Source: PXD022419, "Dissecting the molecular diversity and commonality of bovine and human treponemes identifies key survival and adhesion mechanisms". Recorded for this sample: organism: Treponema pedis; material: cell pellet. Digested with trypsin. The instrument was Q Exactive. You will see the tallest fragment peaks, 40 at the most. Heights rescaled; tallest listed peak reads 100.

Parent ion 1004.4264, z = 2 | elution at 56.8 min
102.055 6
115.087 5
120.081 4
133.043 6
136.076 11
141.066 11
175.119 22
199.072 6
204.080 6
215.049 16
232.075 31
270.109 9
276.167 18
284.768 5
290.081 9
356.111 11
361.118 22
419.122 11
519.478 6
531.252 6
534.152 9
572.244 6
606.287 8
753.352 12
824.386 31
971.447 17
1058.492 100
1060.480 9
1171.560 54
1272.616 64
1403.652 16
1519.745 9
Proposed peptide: AC[Carbamidomethyl]EEDMTLSFAFNSETR (99%)
Elemental formula: C83H126N22O32S2; Precursor error: +1.6 ppm; Matched intensity: 80%; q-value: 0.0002; Measured neutral mass: 2006.838 Da
Annotation:
mz,ion
102.055,imm E
120.081,imm F
133.043,imm C(cam)
175.119,y1
204.080,a2
232.075,b2
276.167,y2
290.081,int C[Carbamidomethyl]E
361.118,b3
419.122,int C[Carbamidomethyl]EE
534.152,int C[Carbamidomethyl]EED
606.287,y5
753.352,y6
824.386,y7
971.447,y8
1058.492,y9
1171.560,y10
1272.616,y11
1403.652,y12